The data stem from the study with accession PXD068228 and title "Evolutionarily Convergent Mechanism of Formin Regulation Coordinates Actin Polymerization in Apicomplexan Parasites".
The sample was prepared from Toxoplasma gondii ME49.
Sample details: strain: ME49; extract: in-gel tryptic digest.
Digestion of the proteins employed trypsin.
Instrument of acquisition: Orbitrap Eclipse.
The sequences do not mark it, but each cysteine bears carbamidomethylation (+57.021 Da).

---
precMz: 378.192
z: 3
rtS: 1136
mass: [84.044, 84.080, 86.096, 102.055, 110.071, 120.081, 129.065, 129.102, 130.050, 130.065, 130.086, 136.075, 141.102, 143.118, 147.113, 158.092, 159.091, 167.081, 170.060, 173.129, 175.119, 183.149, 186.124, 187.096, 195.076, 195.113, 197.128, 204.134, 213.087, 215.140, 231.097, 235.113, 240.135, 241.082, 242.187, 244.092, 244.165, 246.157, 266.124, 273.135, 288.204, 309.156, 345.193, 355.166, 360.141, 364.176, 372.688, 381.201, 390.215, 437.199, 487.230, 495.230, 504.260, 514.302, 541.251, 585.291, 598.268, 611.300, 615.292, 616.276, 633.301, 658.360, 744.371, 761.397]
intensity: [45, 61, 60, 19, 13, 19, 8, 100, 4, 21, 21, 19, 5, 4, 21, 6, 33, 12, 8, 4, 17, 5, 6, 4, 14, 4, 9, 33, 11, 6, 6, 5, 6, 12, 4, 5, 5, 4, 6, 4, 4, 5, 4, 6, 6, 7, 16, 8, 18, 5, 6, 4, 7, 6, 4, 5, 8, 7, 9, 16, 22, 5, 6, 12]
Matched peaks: y1 +K (147.113); y2 +G (204.134); y3 +W (390.215); y4 +N (504.260); y5 +E (633.301); y6 +K (761.397); y6++ (381.201); y1-H2O (129.102); y1-NH3 (130.086); y2-H2O (186.124); y3-NH3++ (187.096); y4-NH3 (487.230); y5-H2O (615.292); y5-NH3 (616.276); y6-NH3 (744.371); y6-NH3++ (372.688); b2-H2O (241.082); b5-H2O (611.300); a1 (102.055); a2 (231.097); E-H2O immonium (84.044); K-NH3 immonium (84.080); L/I immonium (86.096); W immonium (159.091)
Match: EEIKENWGK [0.99]
PTMs: none
Monoisotopic mass: 1131.5560 Da
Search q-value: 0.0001
Measured neutral mass: 1131.554 Da